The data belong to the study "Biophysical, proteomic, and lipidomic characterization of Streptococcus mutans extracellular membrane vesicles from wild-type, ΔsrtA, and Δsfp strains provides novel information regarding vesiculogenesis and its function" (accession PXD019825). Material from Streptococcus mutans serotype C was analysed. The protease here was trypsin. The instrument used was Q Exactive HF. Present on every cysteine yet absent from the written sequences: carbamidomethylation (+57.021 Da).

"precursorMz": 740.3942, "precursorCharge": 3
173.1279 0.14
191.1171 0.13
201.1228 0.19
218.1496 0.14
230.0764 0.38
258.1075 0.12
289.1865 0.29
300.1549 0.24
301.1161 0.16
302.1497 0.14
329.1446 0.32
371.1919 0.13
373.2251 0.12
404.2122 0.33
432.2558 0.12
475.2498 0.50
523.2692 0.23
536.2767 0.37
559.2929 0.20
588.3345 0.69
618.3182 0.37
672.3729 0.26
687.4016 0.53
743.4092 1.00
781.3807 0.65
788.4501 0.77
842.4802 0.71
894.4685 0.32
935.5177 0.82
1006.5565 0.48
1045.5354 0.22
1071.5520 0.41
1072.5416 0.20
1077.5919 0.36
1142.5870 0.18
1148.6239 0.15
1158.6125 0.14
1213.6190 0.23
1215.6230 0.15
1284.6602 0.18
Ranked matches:
1. KMLADLAVNDAAAFTVLADAAK [99%]
Modifications: none; Chemical formula: C98H163N25O31S; Calculated mass: 2218.1668 Da; Cleavages seen: 16 of 21; Source protein: Large ribosomal subunit protein bL20 (rplT, Q8DV20); Protein's organism: Streptococcus mutans; Observed mass: 2218.161 Da; Order taken from the database: K1-L3, A4-D5, N9-D10, A21-K22
Ions assigned:
201.1228: y2-NH3
218.1496: y2
230.0764: internal-ND
258.1075: internal-DAA
289.1865: y3
300.1549: internal-LAD
301.1161: internal-NDA
329.1446: internal-VND
371.1919: internal-ADLA
373.2251: b3
404.2122: y4
475.2498: y5
536.2767: b10(2+)
559.2929: b5
588.3345: y6
672.3729: b6
687.4016: y7
743.4092: b7
788.4501: y8
842.4802: b8
935.5177: y9
1006.5565: y10
1071.5520: b10
1077.5919: y11
1142.5870: b11
1148.6239: y12
1213.6190: b12
1284.6602: b13